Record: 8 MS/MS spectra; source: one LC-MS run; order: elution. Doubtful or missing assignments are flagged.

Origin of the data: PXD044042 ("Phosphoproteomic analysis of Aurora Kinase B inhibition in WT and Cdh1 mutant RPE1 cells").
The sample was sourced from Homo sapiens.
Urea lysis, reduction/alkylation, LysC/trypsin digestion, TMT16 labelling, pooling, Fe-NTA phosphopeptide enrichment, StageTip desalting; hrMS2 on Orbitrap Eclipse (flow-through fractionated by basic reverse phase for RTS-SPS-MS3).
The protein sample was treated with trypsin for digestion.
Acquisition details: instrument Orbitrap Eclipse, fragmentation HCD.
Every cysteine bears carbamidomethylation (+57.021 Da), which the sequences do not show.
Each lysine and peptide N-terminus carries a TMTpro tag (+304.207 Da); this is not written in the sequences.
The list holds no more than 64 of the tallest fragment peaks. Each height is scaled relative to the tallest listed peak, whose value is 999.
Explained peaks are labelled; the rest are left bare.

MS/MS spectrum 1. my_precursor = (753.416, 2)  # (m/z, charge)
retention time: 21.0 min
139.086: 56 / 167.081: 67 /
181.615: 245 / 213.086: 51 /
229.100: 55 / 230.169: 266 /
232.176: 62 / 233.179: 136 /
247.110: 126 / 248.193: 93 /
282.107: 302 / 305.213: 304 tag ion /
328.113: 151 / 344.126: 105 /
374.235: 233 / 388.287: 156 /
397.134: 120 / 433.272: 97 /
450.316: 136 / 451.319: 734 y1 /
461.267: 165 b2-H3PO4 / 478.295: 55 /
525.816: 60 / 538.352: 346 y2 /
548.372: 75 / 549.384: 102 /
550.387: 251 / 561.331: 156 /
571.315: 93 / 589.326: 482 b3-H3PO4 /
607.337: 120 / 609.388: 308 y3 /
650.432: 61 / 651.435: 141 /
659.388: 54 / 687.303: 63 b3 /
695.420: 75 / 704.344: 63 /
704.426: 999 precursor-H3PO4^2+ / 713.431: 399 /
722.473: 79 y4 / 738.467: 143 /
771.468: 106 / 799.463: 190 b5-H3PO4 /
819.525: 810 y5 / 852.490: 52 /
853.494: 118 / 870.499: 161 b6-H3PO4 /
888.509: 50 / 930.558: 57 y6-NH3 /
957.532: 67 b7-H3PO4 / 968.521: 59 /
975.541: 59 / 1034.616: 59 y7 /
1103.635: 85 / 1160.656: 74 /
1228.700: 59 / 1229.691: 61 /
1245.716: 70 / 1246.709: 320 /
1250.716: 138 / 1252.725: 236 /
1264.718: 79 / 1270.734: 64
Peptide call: S(+79.97)SQPLASK - very strong, 98%

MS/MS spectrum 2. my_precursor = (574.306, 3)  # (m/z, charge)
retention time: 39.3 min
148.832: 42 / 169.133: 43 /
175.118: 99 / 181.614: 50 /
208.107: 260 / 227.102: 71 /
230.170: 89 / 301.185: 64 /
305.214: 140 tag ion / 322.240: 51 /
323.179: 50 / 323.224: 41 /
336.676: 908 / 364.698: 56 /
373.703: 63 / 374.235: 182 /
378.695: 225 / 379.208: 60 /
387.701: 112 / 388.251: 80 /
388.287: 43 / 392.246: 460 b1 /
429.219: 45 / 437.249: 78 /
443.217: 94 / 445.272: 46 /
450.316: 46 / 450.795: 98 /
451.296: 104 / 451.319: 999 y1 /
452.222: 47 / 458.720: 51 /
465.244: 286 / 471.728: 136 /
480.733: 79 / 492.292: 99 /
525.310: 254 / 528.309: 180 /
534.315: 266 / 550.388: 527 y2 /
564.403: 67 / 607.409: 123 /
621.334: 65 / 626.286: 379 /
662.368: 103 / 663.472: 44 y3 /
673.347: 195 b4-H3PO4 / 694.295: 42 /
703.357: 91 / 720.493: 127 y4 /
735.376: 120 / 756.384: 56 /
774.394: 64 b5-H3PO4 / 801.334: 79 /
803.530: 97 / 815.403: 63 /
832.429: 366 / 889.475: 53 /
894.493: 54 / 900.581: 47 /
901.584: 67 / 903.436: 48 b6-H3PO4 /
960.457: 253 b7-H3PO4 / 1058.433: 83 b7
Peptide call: SPS(+79.97)DTEGLVK - moderate, 75% or SPSDT(+79.97)EGLVK - very weak, 15% or S(+79.97)PSDTEGLVK - very weak, 10%
The site of the modification is ambiguous.

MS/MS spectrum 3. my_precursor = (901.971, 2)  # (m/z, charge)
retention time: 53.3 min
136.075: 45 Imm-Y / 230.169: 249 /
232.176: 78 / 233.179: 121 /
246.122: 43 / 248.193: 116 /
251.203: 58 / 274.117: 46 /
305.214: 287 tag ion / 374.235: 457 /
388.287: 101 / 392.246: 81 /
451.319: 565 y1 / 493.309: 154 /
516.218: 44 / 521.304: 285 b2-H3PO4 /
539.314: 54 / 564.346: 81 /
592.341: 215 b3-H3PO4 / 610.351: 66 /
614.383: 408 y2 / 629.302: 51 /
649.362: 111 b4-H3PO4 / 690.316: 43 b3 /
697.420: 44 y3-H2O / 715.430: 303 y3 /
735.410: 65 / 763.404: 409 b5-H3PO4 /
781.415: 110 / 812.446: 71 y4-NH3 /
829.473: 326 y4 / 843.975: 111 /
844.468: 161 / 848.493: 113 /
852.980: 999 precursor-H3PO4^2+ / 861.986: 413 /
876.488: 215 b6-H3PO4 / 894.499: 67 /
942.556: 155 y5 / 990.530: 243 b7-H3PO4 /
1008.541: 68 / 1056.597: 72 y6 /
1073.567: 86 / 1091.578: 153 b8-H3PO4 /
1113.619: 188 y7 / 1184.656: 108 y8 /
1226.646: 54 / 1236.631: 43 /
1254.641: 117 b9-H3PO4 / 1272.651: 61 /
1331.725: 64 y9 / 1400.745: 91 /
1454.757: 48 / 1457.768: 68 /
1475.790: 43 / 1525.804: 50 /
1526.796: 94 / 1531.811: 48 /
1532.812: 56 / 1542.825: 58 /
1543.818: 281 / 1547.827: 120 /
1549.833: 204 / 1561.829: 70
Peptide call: S(+79.97)FAGNLNTYK - very strong, 99%

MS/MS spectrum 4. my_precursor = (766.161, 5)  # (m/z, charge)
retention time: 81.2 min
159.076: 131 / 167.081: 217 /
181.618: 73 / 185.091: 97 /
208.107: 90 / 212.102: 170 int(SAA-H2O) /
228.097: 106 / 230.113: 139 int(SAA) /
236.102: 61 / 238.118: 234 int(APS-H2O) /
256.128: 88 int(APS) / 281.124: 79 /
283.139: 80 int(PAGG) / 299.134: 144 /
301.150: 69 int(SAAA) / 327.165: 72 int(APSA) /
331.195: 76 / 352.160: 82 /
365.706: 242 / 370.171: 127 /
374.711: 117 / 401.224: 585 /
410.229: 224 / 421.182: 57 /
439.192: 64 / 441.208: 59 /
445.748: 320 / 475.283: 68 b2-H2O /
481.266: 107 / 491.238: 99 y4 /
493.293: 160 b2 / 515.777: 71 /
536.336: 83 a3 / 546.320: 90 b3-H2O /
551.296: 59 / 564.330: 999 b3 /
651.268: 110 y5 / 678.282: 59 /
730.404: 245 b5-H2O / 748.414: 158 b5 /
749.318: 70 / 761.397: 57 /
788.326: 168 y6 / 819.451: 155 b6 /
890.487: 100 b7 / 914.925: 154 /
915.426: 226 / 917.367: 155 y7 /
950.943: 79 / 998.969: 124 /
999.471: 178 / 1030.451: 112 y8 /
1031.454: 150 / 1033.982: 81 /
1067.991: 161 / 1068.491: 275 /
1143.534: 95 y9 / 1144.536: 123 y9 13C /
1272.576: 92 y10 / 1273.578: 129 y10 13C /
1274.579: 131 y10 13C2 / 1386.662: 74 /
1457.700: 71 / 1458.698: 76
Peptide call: STAPSAAAS(+79.97)ASASAAASSPAGGGAEALELLEHCGVCR - moderate, 80% or STAPSAAASASASAAASS(+79.97)PAGGGAEALELLEHCGVCR - very weak, 5%
The site of the modification is ambiguous.

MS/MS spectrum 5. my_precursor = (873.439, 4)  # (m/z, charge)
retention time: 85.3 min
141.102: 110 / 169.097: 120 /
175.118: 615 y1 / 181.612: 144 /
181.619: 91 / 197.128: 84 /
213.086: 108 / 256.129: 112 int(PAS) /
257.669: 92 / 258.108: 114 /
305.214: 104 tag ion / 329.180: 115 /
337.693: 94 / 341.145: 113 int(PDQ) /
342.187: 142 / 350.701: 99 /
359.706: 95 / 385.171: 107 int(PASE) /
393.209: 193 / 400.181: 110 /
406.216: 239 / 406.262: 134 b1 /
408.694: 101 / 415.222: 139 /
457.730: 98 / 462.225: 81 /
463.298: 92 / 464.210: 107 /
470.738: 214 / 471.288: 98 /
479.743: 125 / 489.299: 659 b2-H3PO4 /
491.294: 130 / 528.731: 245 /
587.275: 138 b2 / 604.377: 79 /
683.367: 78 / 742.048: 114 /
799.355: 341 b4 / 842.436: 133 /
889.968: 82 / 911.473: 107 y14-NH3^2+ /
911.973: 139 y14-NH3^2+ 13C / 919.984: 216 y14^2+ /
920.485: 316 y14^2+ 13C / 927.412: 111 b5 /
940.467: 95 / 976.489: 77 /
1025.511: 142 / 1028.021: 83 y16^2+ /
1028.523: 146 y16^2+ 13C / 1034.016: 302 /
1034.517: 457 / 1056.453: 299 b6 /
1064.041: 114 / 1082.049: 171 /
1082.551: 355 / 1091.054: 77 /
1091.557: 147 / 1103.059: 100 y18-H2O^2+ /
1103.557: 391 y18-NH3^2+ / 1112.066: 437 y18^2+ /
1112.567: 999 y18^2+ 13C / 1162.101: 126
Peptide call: TT(+79.97)PDQELVPASEPVWERPWSVEEIRR - strong, 90%

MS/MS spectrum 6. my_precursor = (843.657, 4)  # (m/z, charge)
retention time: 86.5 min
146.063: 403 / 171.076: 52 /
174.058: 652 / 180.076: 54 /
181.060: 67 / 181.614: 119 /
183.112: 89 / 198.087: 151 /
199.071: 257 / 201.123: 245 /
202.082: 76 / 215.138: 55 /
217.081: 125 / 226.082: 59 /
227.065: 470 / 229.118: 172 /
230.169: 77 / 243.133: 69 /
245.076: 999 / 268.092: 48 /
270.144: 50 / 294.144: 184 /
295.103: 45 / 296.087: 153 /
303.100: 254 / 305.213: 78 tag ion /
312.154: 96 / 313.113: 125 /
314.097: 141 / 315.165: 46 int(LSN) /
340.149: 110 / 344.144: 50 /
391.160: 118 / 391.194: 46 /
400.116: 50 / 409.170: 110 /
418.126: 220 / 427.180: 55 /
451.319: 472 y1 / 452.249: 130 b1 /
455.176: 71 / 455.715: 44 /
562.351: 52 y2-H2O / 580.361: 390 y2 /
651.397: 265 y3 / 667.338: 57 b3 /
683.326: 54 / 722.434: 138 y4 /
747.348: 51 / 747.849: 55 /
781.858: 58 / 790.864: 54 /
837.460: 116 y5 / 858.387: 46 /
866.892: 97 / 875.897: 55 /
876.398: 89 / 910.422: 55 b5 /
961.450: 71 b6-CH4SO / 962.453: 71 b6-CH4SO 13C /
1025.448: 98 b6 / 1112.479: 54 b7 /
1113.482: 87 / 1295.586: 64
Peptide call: M(+15.99)TNNEDSLS(+79.97)PTSSTLSNLELDAAEK - weak, 55% or M(+15.99)TNNEDSLSPTS(+79.97)STLSNLELDAAEK - very weak, 5% or M(+15.99)TNNEDSLSPTSS(+79.97)TLSNLELDAAEK - very weak, 5% or M(+15.99)TNNEDSLSPTSSTLS(+79.97)NLELDAAEK - very weak, 5%
The site of the modification is ambiguous.

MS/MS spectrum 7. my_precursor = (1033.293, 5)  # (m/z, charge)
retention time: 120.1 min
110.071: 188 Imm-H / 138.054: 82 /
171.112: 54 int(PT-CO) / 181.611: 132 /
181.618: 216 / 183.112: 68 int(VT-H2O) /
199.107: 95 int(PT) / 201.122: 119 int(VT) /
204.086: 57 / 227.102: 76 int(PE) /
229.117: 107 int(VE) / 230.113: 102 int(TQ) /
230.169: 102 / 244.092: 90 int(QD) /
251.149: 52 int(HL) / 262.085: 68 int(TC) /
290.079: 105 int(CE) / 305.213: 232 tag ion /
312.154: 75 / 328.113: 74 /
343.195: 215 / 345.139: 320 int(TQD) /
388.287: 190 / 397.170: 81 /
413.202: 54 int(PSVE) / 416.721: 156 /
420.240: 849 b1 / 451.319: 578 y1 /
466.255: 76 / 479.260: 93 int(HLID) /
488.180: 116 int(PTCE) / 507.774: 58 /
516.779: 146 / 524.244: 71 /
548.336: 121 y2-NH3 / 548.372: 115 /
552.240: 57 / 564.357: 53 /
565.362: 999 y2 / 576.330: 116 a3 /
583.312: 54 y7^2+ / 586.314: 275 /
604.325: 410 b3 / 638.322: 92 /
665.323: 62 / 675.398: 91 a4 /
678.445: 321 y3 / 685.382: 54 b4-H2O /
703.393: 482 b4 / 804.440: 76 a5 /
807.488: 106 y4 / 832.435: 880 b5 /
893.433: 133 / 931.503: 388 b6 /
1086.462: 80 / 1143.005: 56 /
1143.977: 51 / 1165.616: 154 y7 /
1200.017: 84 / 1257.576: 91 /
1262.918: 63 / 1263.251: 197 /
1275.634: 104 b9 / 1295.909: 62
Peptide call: DPSVEVTQDLIDESEEERFEEMPETS(+79.97)HLIDLPTCELNK - weak, 40% or DPSVEVTQDLIDES(+79.97)EEERFEEMPETSHLIDLPTCELNK - very weak, 30% or DPSVEVTQDLIDESEEERFEEMPET(+79.97)SHLIDLPTCELNK - very weak, 20%
The site of the modification is ambiguous.

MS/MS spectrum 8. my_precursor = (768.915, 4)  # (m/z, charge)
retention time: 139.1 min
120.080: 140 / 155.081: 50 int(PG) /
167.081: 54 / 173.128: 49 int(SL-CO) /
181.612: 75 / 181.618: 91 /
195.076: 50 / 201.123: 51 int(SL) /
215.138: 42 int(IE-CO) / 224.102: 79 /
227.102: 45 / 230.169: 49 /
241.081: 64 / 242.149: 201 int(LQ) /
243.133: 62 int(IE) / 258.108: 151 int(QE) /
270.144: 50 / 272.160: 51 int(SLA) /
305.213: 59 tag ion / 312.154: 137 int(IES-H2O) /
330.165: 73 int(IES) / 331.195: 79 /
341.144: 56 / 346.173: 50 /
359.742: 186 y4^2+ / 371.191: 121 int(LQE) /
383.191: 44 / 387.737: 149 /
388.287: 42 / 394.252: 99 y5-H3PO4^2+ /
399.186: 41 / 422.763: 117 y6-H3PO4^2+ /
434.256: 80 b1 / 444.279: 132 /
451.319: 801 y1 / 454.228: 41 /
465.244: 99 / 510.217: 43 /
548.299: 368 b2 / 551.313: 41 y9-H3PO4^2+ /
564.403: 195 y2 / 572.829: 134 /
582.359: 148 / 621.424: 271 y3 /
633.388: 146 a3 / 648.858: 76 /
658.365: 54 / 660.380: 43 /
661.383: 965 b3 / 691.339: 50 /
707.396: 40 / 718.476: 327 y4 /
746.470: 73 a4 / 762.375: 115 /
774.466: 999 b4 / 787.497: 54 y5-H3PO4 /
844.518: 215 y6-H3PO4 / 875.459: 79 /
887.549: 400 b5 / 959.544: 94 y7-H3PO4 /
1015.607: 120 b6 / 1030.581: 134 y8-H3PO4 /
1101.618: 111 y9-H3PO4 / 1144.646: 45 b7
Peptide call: ENLILQETSVIESLAADGS(+79.97)PGLK - very strong, 99%